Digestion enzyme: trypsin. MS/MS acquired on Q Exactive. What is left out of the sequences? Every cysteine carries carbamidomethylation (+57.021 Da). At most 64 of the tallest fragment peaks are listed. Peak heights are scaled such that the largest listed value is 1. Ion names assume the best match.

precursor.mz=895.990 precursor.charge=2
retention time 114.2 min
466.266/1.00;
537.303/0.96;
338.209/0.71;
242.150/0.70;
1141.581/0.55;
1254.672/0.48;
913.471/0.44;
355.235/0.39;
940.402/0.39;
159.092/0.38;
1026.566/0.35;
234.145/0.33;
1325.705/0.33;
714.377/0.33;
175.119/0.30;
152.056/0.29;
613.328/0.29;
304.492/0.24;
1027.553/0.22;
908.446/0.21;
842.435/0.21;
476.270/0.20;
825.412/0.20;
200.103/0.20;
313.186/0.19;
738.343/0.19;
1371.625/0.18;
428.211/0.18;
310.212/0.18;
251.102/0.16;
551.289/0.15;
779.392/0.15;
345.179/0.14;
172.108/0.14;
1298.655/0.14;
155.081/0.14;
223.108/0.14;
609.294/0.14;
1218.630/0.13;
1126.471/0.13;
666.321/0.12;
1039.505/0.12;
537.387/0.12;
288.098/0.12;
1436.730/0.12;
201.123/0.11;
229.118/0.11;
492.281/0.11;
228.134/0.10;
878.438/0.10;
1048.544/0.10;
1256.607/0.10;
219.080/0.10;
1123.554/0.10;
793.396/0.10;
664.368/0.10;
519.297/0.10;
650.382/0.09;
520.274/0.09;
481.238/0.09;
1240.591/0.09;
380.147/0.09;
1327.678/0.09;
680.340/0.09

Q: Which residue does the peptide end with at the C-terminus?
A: K = lysine.

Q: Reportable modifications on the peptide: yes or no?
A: Yes. On the peptide: cyclisation to pyroglutamate on the N-terminus.

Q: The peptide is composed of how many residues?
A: 16 amino acid residues.

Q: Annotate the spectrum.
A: 172.108 -> int. QA-CO; 200.103 -> int. QA; 201.123 -> int. LD-CO; 229.118 -> int. LD; 234.145 -> y2; 242.150 -> int. LQ; 310.212 -> a3; 313.186 -> int. LQA; 338.209 -> b3; 345.179 -> y3-H2O; 355.235 -> int. LLQ; 428.211 -> int. QALD; 466.266 -> b4; 476.270 -> y4; 481.238 -> int. THLE; 519.297 -> b5-H2O; 520.274 -> b5-NH3; 537.303 -> b5; 613.328 -> y5; 650.382 -> b6; 714.377 -> y6; 825.412 -> y7-NH3; 842.435 -> y7; 913.471 -> y8; 1026.566 -> y9; 1141.581 -> y10; 1254.672 -> y11; 1325.705 -> y12; 1436.730 -> y13-NH3

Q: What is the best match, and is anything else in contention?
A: [Gln->pyro-Glu]-QLLQALDLAQTHLESK
How sure: firm

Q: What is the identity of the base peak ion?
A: The ion b4 accounts for m/z 466.266: the first 4 residues (QLLQ), charge 1+.

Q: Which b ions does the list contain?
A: b3, b4, b5 and b6.

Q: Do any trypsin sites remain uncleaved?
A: No site was missed.

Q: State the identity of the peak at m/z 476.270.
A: Ion y4 is the peak at m/z 476.270: the last 4 residues (LESK), charge 1+.